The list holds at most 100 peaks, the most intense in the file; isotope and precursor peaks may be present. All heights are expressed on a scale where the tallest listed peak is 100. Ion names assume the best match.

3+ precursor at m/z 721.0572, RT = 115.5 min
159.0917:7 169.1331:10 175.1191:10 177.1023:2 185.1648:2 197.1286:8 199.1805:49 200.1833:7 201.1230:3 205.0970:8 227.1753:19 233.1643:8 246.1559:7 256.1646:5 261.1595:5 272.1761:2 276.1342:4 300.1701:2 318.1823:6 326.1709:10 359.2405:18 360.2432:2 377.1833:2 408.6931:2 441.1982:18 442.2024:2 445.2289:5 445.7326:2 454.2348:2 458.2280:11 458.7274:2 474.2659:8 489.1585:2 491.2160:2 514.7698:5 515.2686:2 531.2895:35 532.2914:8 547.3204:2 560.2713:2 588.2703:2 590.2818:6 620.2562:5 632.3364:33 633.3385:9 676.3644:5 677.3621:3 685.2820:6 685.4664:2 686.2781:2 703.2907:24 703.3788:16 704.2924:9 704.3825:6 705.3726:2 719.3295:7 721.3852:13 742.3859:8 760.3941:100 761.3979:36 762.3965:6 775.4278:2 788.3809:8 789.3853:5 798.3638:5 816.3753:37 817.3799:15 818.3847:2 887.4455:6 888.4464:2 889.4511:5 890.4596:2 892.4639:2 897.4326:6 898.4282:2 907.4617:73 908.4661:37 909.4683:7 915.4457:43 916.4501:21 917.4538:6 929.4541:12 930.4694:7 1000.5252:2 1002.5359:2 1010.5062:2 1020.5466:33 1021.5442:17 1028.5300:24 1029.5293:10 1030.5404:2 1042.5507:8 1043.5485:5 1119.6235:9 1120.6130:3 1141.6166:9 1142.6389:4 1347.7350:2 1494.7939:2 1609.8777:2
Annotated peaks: {"175.1191": "y1 +R", "246.1559": "y2 +A", "359.2405": "y3 +L", "474.2659": "y4 +D", "531.2895": "y5 +G", "632.3364": "y6 +T", "703.3788": "y7 +A", "760.3941": "y8 +G", "907.4617": "y9 +F", "454.2348": "y9++", "1020.5466": "y10 +I", "1119.6235": "y11 +V", "1347.7350": "y13 +DL", "1494.7939": "y14 +F", "227.1753": "b2 +II", "929.4541": "b8", "1042.5507": "b9 +L", "1141.6166": "b10 +V", "742.3859": "y8-H2O", "889.4511": "y9-H2O", "445.2289": "y9-H2O++", "1002.5359": "y10-H2O", "199.1805": "a2", "169.1331": "PV-CO internal", "177.1023": "FG-CO internal", "197.1286": "PV internal", "205.0970": "FG internal", "233.1643": "IF-CO internal", "261.1595": "IF internal", "276.1342": "FGA internal", "318.1823": "IFG internal", "326.1709": "PVE internal", "377.1833": "FGAT internal", "441.1982": "PVED internal", "491.2160": "VEDF internal", "588.2703": "PVEDF internal", "703.2907": "PVEDFD internal", "200.1833": "a2 iso1", "360.2432": "y3 iso1", "442.2024": "PVED internal iso1", "445.7326": "y9-H2O++ iso1", "532.2914": "y5 iso1", "633.3385": "y6 iso1", "704.2924": "PVEDFD internal iso1", "704.3825": "y7 iso1", "761.3979": "y8 iso1", "762.3965": "y8 iso2", "890.4596": "y9-H2O iso1", "908.4661": "y9 iso1", "909.4683": "y9 iso2", "1021.5442": "y10 iso1", "1043.5485": "b9 iso1"}
Potential peptides:
* IIPVEDFDLVIFGATGDLAR, 99%
PTMs: none
Calculated mass: 2160.1467 Da
Mass error: +1.4 ppm
Intensity explained: 70%
Protein's organism: Paracoccus denitrificans
Order not shown by the fragments: P3-D6

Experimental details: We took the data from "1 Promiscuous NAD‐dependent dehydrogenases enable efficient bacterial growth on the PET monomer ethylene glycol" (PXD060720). Source organism: Paracoccus denitrificans SD1. Sample conditions: material: cells. Enzymatic digestion was performed using trypsin. Peptides were fragmented with HCD and the spectra were recorded on Orbitrap Exploris 480.